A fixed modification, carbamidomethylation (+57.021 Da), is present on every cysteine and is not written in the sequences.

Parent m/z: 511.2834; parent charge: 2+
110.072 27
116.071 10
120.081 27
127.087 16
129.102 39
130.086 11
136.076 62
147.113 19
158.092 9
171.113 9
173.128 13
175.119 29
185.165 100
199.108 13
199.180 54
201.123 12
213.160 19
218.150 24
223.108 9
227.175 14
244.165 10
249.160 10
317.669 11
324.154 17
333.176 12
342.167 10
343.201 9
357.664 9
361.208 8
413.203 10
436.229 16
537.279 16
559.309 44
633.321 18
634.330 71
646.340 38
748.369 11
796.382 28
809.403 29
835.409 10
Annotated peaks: 147.113 y1 +K, 218.150 y2 +A, 361.208 y3 +E(me), 559.309 y5 +PT, 646.340 y6 +S, 809.403 y7 +Y, 213.160 b2 +VI, 129.102 y1-H2O, 130.086 y1-NH3, 201.123 y2-NH3, 343.201 y3-H2O, 185.165 a2, 171.113 int PT-CO, 199.108 int PT, 324.154 int PTE(me)-H2O, 342.167 int PTE(me), 413.203 int PTE(me)A, 136.076 imm. Y
Rank 1: VIYSPTE(me)AK, 0.90
Modifications: methylation on E7
Monoisotopic mass: 1020.5492 Da
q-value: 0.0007
From protein: Succinate--CoA ligase [ADP-forming] subunit beta, mitochondrial (tca-9, Q9P567)
Position in protein: 105-113

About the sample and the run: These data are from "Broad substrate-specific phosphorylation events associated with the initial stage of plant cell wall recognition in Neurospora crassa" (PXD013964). The sample analysed here came from Neurospora crassa. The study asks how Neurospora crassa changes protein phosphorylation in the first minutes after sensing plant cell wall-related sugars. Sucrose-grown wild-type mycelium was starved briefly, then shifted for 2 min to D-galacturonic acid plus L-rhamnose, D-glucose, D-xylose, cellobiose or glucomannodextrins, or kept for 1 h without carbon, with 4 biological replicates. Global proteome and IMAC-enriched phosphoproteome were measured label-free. Sample details: strain: FGSC 2489; genotype: wild type; medium: Vogel's salts, pre-grown on 2% sucrose; treatment: glucomannodextrins; dose: 2 mM; time: 2 minute. Protein digestion was performed with trypsin. What were the spectra measured on? Q Exactive.